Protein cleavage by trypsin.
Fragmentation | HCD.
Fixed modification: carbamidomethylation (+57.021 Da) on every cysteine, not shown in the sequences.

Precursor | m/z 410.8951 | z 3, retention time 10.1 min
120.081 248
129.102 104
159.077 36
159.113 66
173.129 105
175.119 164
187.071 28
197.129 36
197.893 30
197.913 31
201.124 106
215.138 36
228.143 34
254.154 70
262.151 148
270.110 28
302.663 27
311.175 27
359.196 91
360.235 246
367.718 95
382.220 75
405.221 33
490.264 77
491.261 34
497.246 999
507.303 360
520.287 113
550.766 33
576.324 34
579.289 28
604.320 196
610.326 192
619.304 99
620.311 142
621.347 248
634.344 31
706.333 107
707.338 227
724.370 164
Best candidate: RAPGDLNFGKR
Certainty: 0.99
Competing matches: none
Mods: none
Chemical formula: C53H87N19O15
Theoretical neutral mass: 1229.6629 Da
Matched intensity: 69%
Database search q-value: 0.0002
Order not shown by the fragments: R1-A2, P3-G4, G9-K10
Annotated peaks:
175.119	y1
360.235	y3
507.303	y4
254.154	y4²⁺
621.347	y5
311.175	y5²⁺
367.718	y6²⁺
228.143	b2
382.220	b4
497.246	b5
610.326	b6
724.370	b7
604.320	y5-NH3
302.663	y5-NH3²⁺
707.338	b7-NH3
405.221	prec-NH3³⁺
270.110	internal PGD
120.081	F immonium